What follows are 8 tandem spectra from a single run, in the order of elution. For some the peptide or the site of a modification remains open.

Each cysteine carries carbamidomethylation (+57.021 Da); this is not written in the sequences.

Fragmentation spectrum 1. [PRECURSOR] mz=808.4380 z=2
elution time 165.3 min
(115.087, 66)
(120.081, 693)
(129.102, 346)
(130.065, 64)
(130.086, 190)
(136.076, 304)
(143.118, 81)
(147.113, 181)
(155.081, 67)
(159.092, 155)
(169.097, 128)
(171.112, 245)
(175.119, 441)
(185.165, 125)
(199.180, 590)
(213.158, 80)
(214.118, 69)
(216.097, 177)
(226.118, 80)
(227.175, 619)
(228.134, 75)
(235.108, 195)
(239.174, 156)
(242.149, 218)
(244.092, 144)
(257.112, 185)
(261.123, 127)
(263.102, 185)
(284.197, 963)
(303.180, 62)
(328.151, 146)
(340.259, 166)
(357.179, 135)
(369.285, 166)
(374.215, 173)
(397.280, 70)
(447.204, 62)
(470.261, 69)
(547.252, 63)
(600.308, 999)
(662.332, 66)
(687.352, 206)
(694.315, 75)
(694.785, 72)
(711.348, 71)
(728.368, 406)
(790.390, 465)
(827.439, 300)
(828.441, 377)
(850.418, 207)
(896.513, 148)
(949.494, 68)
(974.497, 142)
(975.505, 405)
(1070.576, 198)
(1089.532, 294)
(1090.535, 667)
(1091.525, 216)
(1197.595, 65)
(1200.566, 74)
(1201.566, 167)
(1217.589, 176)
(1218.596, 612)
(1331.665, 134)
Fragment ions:
y(1) +R 175.119
y(2) +Q 303.180
y(3) +A 374.215
y(5) +PE 600.308
y(6) +Q 728.368
y(7) +V 827.439
y(8) +F 974.497
y(9) +D 1089.532
y(10) +Q 1217.589
b(2) +LG 171.112
b(3) +L 284.197
b(4) +L 397.280
y(6)-NH3 711.348
y(10)-NH3 1200.566
a(2) 143.118
a(4) 369.285
internal-LQD 357.179
internal-LLQD 470.261
F immonium 120.081
y(7) iso1 828.441
y(8) iso1 975.505
y(9) iso1 1090.535
y(10)-NH3 iso1 1201.566
y(10) iso1 1218.596
Interpretation: LGLLQDFVQPEAQR selected as M+2 (0.99)
Elemental formula: C72H116N20O22
Calculated monoisotopic mass: 1612.8573 Da
Backbone bonds with an ion: 11 of 13
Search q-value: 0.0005
Protein: Cholesterol side-chain cleavage enzyme, mitochondrial (CYP11A1, A0A674H525)
Organism: Taeniopygia guttata

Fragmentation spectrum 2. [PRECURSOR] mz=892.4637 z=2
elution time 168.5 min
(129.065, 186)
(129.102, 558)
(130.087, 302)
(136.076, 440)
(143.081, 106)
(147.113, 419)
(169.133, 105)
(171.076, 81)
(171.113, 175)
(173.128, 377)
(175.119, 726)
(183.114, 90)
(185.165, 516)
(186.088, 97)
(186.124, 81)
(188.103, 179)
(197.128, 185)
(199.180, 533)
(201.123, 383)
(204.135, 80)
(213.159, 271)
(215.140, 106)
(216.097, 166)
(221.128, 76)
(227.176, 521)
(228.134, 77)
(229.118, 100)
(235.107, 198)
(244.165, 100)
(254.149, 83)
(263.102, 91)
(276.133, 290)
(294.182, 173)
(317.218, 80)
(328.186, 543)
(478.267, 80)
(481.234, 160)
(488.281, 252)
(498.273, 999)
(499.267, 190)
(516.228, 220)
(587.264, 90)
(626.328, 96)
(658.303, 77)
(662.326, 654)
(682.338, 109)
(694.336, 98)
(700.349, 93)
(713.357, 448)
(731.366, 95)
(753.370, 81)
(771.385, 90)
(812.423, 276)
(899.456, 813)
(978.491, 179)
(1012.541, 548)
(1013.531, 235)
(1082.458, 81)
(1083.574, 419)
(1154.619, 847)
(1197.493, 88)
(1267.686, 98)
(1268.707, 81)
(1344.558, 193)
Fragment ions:
y(1) +R 175.119
y(4) +PPE 498.273
y(5) +Q 626.328
y(6) +S 713.357
y(7) +V 812.423
y(8) +S 899.456
y(9) +L 1012.541
y(10) +A 1083.574
y(11) +A 1154.619
y(12) +I 1267.686
b(2) +SI 201.123
b(5) +EDA 516.228
b(7) +IA 700.349
b(8) +A 771.385
y(4)-NH3 481.234
b(2)-H2O 183.114
b(7)-H2O 682.338
b(8)-H2O 753.370
a(2) 173.128
internal-AA 143.081
internal-SQ-CO 188.103
internal-SQ 216.097
Interpretation: SIEDAIAALSVSQPPER selected as M+1 (0.99)
Elemental formula: C76H127N21O28
Calculated monoisotopic mass: 1781.9159 Da
Backbone bonds with an ion: 11 of 16
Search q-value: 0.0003
Protein: Coiled-coil domain containing 124 (A0A674H7N0)
Organism: Taeniopygia guttata

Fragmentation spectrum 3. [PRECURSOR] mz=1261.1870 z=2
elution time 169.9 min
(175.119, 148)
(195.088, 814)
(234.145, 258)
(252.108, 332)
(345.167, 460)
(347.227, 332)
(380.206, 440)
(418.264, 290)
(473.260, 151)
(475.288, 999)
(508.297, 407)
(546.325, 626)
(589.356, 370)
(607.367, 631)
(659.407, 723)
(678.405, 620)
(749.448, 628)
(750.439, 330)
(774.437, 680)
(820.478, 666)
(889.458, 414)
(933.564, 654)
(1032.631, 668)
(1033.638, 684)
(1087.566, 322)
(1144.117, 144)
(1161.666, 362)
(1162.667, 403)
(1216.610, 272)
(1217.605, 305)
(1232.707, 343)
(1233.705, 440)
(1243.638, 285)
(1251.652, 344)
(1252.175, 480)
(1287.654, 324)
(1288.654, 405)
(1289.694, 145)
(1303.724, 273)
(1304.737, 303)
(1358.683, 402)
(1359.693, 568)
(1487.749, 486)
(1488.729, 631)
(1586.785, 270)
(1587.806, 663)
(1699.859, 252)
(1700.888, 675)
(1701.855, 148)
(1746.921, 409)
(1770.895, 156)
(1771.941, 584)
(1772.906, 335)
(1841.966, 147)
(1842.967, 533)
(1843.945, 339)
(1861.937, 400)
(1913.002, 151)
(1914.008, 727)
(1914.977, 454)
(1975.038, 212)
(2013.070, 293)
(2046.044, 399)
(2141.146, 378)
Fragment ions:
y(2) +SK 234.145
y(3) +L 347.227
y(4) +A 418.264
y(5) +G 475.288
y(6) +A 546.325
y(7) +L 659.407
y(8) +D 774.437
y(9) +D 889.458
y(12) +NNV 1216.610
y(13) +A 1287.654
y(14) +A 1358.683
y(15) +E 1487.749
y(16) +V 1586.785
y(17) +L 1699.859
y(18) +A 1770.895
y(19) +A 1841.966
y(20) +A 1913.002
b(2) +GH 195.088
b(3) +G 252.108
b(4) +K 380.206
b(5) +K 508.297
b(6) +V 607.367
b(7) +A 678.405
b(8) +A 749.448
b(9) +A 820.478
b(10) +L 933.564
b(11) +V 1032.631
b(12) +E 1161.666
b(13) +A 1232.707
b(14) +A 1303.724
b(6)-H2O 589.356
b(19)-H2O 1842.967
b(19)-NH3 1843.945
precursor-NH3^2 1251.652
b(11) iso1 1033.638
b(12) iso1 1162.667
y(12) iso1 1217.605
b(13) iso1 1233.705
y(13) iso1 1288.654
b(14) iso1 1304.737
y(14) iso1 1359.693
y(20) iso1 1914.008
Interpretation: GHGKKVAAALVEAANNVDDLAGALSK selected as M+2 (0.65) / GHGKKVAAALVEAAN[Deamidated]NVDDLAGALSK selected as M+1 (0.20) / GHGKKVAAALVEAANN[Deamidated]VDDLAGALSK selected as M+1 (0.10)
The 1 Da shift has two readings: isotope or deamidation.

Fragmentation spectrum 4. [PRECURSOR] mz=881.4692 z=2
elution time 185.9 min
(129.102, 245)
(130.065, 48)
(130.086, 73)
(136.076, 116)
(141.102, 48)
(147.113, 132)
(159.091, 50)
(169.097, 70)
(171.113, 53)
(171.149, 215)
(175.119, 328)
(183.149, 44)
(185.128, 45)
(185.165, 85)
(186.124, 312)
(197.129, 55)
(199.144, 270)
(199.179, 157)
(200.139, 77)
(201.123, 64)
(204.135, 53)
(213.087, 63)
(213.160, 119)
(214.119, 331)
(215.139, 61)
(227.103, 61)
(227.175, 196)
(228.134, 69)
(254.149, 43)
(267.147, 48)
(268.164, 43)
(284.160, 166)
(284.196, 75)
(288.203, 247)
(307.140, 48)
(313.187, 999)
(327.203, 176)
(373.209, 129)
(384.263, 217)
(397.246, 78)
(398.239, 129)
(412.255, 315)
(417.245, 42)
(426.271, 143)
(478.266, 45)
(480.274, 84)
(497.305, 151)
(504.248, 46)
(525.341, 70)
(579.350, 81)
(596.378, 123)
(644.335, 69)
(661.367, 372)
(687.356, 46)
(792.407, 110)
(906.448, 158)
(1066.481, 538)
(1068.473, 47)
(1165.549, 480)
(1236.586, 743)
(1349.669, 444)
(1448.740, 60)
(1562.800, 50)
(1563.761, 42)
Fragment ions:
y(1) +R 175.119
y(2) +I 288.203
y(3) +E 417.245
y(5) +PF 661.367
y(6) +M 792.407
y(7) +N 906.448
y(8) +C 1066.481
y(9) +V 1165.549
y(10) +A 1236.586
y(11) +L 1349.669
y(12) +V 1448.740
b(2) +VV 199.144
b(3) +N 313.187
b(4) +V 412.255
b(5) +L 525.341
b(6) +A 596.378
y(5)-NH3 644.335
b(6)-NH3 579.350
a(2) 171.149
a(4) 384.263
internal-AV 171.113
internal-LA 185.128
internal-VL-CO 185.165
internal-VN-CO 186.124
internal-VL 213.160
internal-VN 214.119
internal-VLA 284.196
internal-NVL 327.203
internal-NVLA 398.239
internal-VNVL 426.271
Interpretation: VVNVLAVCNMPFEIR selected as M+1 (0.99)
Elemental formula: C78H129N21O21S2
Calculated monoisotopic mass: 1759.9113 Da
Backbone bonds with an ion: 12 of 14
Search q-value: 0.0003
Protein: TATA box-binding protein-like 1 (TBPL1, H0ZMS5)
Organism: Taeniopygia guttata

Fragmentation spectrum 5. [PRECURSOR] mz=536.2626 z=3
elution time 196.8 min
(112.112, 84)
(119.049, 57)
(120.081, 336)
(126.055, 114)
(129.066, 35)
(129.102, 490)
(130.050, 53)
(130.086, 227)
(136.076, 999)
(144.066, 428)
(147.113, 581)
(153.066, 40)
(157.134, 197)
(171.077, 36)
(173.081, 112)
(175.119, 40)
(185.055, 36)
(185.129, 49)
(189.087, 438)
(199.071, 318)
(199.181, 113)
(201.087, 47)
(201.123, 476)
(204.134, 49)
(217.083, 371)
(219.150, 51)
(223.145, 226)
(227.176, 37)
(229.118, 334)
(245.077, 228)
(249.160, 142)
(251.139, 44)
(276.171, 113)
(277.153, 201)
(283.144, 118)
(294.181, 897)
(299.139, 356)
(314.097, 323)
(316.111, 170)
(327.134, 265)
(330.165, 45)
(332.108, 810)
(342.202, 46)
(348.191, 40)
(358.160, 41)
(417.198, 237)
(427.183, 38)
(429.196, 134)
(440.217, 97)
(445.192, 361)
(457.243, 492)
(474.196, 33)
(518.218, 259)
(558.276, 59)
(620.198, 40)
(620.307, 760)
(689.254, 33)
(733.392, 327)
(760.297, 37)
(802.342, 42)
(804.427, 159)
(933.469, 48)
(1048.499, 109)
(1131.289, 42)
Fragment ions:
y(1) +K 147.113
y(2) +F 294.181
y(3) +Y 457.243
y(4) +Y 620.307
y(5) +I 733.392
y(6) +A 804.427
y(7) +E 933.469
y(8) +D 1048.499
b(2) +DT 217.083
b(3) +D 332.108
b(4) +I 445.192
b(5) +I 558.276
b(7) +DE 802.342
y(1)-H2O 129.102
y(1)-NH3 130.086
y(2)-H2O 276.171
y(2)-NH3 277.153
y(3)-NH3 440.217
b(2)-H2O 199.071
b(3)-H2O 314.097
b(4)-H2O 427.183
a(2) 189.087
a(4) 417.198
internal-AI-CO 157.134
internal-AI 185.129
internal-II-CO 199.181
internal-EA 201.087
internal-DI-CO 201.123
internal-II 227.176
internal-DI 229.118
internal-DE 245.077
internal-YY-CO 299.139
internal-DEA 316.111
internal-YY 327.134
internal-TDI 330.165
internal-DII 342.202
internal-AIY 348.191
internal-IDE 358.160
internal-IDEA 429.196
F immonium 120.081
Y immonium 136.076
Interpretation: DTDIIDEAIYYFK selected as M+1 (0.99)
Elemental formula: C75H108N14O25
Calculated monoisotopic mass: 1604.7610 Da
Backbone bonds with an ion: 11 of 12
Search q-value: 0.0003

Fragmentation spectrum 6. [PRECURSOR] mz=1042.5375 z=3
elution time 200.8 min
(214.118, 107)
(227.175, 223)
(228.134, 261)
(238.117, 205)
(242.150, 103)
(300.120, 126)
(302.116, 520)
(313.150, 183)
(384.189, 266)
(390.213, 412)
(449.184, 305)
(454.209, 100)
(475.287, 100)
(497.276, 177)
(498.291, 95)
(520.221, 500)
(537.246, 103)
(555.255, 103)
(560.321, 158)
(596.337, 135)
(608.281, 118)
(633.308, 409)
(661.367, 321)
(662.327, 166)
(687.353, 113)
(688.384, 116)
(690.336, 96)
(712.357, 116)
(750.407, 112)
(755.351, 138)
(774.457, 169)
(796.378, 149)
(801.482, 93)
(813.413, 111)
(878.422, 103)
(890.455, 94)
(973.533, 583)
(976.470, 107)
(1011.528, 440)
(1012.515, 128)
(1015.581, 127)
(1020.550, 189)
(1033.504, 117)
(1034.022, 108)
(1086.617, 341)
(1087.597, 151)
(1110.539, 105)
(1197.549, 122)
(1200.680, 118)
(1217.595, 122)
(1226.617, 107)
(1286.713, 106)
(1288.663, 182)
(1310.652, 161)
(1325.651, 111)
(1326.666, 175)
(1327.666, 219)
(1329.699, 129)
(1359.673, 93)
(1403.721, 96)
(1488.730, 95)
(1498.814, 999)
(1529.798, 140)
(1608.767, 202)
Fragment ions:
y(7) 801.482
y(9) +GD 973.533
y(10) +L 1086.617
y(14) 1498.814
b(13)-H2O^2 755.351
b(14)-H2O 1608.767
internal-PDS 300.120
Interpretation: PM[Oxidation]FAIYTNVCKDAVPDSLLGDLTQQLAK selected as M+1 (0.55)

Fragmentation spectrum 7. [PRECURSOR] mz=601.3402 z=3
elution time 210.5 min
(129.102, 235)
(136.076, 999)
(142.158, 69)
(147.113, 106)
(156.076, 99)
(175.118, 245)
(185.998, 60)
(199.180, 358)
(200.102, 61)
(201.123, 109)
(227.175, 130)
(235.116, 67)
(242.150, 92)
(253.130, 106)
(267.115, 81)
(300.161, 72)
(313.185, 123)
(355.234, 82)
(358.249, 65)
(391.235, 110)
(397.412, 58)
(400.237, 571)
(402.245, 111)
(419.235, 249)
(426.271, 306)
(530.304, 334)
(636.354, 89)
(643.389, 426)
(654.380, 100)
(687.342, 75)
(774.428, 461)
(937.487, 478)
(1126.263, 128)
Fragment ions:
y(1) +R 175.118
y(3) +NL 402.245
y(4) +Q 530.304
y(5) +I 643.389
y(6) +M 774.428
y(7) +Y 937.487
b(2) +LL 227.175
b(3) +Q 355.234
b(4) +A 426.271
b(6) +LD 654.380
a(2) 199.180
internal-QA 200.102
internal-LQ 242.150
internal-LQA 313.185
Y immonium 136.076
Interpretation: LLQALDPLYMIQNLR selected as M+1 (0.99)
Elemental formula: C82H137N21O22S
Calculated monoisotopic mass: 1799.9968 Da
Backbone bonds with an ion: 10 of 14
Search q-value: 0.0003
Protein: 26S proteasome non-ATPase regulatory subunit 5 (PSMD5, H0Z7Z9)
Organism: Taeniopygia guttata

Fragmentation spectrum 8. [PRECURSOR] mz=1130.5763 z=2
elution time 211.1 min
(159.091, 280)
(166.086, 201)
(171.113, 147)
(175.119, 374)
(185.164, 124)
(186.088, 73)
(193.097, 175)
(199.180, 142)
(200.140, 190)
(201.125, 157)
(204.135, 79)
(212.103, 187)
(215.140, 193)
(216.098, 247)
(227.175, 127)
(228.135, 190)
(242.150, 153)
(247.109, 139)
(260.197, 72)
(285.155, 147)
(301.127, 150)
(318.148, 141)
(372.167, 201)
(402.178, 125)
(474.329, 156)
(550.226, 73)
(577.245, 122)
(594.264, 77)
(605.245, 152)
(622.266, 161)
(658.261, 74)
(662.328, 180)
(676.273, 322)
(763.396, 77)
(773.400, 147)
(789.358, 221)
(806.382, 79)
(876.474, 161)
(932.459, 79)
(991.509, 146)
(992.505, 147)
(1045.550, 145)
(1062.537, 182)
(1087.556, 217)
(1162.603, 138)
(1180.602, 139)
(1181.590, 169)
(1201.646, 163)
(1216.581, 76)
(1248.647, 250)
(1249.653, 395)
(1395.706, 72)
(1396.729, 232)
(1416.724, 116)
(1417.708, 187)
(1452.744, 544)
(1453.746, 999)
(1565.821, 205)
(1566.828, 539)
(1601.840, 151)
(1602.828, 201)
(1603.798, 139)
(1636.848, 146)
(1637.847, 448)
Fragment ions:
y(2) +LK 260.197
y(4) +TI 474.329
y(6) +CE 763.396
y(7) +L 876.474
y(8) +D 991.509
y(9) +A 1062.537
y(11) +SV 1248.647
y(12) +F 1395.706
y(13) +G 1452.744
y(14) +I 1565.821
y(15) +A 1636.848
b(5) 622.266
b(7) +AI 806.382
b(5)-NH3 605.245
b(6)-NH3 676.273
b(7)-NH3 789.358
a(2) 193.097
a(5) 594.264
internal-AIG 242.150
internal-NWA 372.167
internal-TNW 402.178
W immonium 159.091
y(8) iso1 992.505
y(11) iso1 1249.653
y(13) iso1 1453.746
y(14) iso1 1566.828
y(15) iso1 1637.847
Interpretation: GYTNWAIGFSVADLCETILK selected as M+2 (0.90)
Elemental formula: C103H156N24O31S
Calculated monoisotopic mass: 2257.1089 Da
Backbone bonds with an ion: 11 of 19
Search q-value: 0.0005

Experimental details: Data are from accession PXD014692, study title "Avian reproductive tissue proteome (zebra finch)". The sample under study is from Taeniopygia guttata. Conditions of this sample: run type: fraction series; extract: RIPA buffer protein extract, SDS-PAGE in-gel tryptic digest. Proteins were subjected to digestion with trypsin. Instrument = Q Exactive; fragmentation = HCD.